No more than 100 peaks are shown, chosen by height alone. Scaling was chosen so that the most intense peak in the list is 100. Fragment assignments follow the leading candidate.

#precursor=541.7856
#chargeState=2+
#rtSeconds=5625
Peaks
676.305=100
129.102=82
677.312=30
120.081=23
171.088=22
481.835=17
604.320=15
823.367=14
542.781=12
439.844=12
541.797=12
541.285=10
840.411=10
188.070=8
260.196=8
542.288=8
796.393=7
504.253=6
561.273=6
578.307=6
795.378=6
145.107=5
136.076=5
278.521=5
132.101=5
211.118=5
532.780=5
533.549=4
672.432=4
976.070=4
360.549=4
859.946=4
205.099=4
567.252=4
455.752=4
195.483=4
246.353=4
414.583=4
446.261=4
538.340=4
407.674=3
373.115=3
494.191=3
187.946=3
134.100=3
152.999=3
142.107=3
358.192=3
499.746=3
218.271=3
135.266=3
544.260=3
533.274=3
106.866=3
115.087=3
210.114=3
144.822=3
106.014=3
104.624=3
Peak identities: 132.101 = y(1) +L | 260.196 = y(2) +K | 504.253 = b(4) | 561.273 = b(5) +G | 676.305 = b(6) +D | 823.367 = b(7) +F | 211.118 = b(2)-NH3 | 795.378 = a(7) | 532.780 = prec-H2O^2 | 533.274 = prec-NH3^2 | 120.081 = immonium F | 677.312 = b(6) 13C
Candidate sequences:
1) ARFEGDFKL (high)
Modified residues: none | Elemental formula: C50H75N13O14 | Monoisotopic mass: 1081.5556 Da | Precursor mass error: +0.9 ppm | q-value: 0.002 | Protein match: Carbohydrate sulfotransferase 10 (CHST10, O43529) | Residues: 337-345 | Precursor neutral mass: 1081.557 Da | Order not fixed by the main ion series: A1-E4

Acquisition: Material from Homo sapiens was analysed. Recorded for this sample: material: peripheral blood mononuclear cells; clinical group: acute myeloid leukemia; extract: HLA-bound peptides (immunoprecipitation). Data were acquired on peptides that had not been treated with a protease. Fragmented by HCD.